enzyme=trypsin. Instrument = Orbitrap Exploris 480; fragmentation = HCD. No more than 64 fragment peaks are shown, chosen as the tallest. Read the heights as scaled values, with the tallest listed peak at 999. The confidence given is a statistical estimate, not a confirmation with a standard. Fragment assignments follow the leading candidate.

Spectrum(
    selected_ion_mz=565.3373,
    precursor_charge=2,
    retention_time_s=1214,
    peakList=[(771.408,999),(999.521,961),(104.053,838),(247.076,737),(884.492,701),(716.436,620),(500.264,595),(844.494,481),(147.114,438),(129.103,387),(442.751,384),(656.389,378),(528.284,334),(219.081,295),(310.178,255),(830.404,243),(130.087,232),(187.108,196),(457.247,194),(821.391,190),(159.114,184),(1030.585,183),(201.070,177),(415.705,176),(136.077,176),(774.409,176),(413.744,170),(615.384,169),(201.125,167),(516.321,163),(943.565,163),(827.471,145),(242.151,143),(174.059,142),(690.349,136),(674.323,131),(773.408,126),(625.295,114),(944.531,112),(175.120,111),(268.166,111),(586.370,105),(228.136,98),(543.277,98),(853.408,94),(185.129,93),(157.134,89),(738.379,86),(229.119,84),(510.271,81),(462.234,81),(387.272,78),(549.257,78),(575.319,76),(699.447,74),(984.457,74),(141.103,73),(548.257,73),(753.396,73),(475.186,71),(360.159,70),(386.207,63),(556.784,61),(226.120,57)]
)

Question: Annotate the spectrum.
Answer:
ion	m/z
y6	716.436
y7	844.494
b2	187.108
a2	159.114
y9	1030.585
y7-H2O 2+	413.744
y5	615.384
y4	516.321
y8	943.565
y7-NH3	827.471
y1	175.120
b3-H2O	268.166
y3	387.272

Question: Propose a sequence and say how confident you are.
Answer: VSVQTVEVIR
Est. probability: 0.99
Alternatives: none
Probable co-eluting peptide: MDIDKAFYK, charge 2, m/z 565.78; its peaks: y1 147.114, b2 247.076, y2 310.178, b3 360.159, y3 457.247, b4 475.186, y4 528.284, b6 674.323, y6 771.408, b7 821.391, y7 884.492, b8 984.457, y8 999.521